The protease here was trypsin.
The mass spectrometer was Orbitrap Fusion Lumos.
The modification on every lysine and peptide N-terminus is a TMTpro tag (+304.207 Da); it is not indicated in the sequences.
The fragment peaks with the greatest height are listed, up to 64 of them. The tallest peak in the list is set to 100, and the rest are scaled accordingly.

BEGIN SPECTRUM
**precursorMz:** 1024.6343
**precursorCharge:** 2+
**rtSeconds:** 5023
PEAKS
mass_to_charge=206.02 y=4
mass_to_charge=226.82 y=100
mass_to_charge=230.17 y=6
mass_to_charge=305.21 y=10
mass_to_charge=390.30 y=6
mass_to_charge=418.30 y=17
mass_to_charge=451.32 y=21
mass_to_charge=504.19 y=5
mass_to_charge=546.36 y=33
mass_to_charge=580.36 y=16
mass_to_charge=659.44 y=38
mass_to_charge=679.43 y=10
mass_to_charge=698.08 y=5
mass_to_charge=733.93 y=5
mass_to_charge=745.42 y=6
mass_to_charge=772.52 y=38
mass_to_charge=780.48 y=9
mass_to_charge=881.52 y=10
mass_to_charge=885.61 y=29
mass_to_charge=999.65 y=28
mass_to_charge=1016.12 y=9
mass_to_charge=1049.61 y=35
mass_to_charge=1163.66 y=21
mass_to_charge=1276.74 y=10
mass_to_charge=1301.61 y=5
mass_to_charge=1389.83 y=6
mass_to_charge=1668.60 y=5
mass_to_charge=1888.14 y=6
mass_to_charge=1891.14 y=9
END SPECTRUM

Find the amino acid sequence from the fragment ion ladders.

For the precursor at m/z 1024.6343 in charge state 2+, the neutral mass is 2047.254 Da.

y ions read from the C-terminal end; the starting point is water plus a proton (19.018):
y1 451.32: +432.30 = K(+304.21)
y2 580.36: +129.04 = E
y3 679.43: +99.07 = V
y4 780.48: +101.05 = T
y5 881.52: +101.04 = T
y7 1049.61: +168.09 = maybe A + P; order not shown
y8 1163.66: +114.05 = N
y9 1276.74: +113.08 = L/I
y10 1389.83: +113.09 = L/I
From the last y ion to the whole peptide (MH+): 658.43 = an unread stretch

Reading the b ions from the N-terminus, with a proton (1.007) as the start:
b1 418.30: +417.29 = L/I with the terminal +304.21
b2 546.36: +128.06 = Q
b3 659.44: +113.08 = L/I
b4 772.52: +113.08 = L/I
b5 885.61: +113.09 = L/I
b6 999.65: +114.04 = N

The steps fix LQLLLN[gap 168.09]TTVEK, where a mass stands for residues that they leave open. L is written for L/I.

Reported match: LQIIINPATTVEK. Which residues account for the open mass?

The gap of 168.09 is PA, calculated 168.090.
Total: 2047.254 Da calculated, 2047.254 Da from the precursor.

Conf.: secure, 99%
Peak annotations: 305.21 -> tag ion, 390.30 -> a(1), 418.30 -> b(1), 451.32 -> y(1), 546.36 -> b(2), 580.36 -> y(2), 659.44 -> b(3), 679.43 -> y(3), 772.52 -> b(4), 780.48 -> y(4), 881.52 -> y(5), 885.61 -> b(5), 999.65 -> b(6), 1016.12 -> precursor-NH3(2+), 1049.61 -> y(7), 1163.66 -> y(8), 1276.74 -> y(9), 1389.83 -> y(10)